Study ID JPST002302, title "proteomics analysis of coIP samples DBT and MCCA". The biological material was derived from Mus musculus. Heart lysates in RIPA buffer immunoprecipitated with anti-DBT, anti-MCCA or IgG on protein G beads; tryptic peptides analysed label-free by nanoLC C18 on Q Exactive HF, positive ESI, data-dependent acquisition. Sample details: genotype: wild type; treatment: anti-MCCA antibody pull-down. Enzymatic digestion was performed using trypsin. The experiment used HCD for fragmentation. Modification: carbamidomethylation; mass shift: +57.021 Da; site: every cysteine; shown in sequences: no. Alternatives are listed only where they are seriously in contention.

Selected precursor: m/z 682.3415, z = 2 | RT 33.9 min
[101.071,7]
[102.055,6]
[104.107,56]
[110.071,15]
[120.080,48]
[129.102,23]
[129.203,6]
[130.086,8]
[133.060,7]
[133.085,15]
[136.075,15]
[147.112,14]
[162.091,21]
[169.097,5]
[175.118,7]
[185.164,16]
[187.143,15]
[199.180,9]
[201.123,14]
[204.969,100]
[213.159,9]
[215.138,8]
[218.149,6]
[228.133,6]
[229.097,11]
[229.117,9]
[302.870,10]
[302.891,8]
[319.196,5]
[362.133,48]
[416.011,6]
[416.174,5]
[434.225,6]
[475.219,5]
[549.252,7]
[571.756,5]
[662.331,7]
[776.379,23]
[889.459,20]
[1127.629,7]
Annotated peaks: [(147.11, "y1 +K"), (218.15, "y2 +A"), (319.20, "y3 +T"), (434.23, "y4 +D"), (549.25, "y5 +D"), (662.33, "y6 +I"), (776.38, "y7 +N"), (889.46, "y8 +L"), (362.13, "b3 +[Acetyl]-FGD"), (475.22, "b4 +L"), (129.10, "y1-H2O"), (130.09, "y1-NH3"), (201.12, "y2-NH3"), (229.10, "b2-H2O"), (162.09, "a1"), (120.08, "imm F")]
Best hit: [Acetyl]-FGDLLNIDDTAK, probability 0.85
Monoisotopic mass: 1362.6667 Da | Mass error: +1.3 ppm | Protein: Sorbin and SH3 domain-containing protein 1 (Sorbs1, Q62417) | Residues: 1033-1044 | Species: Mus musculus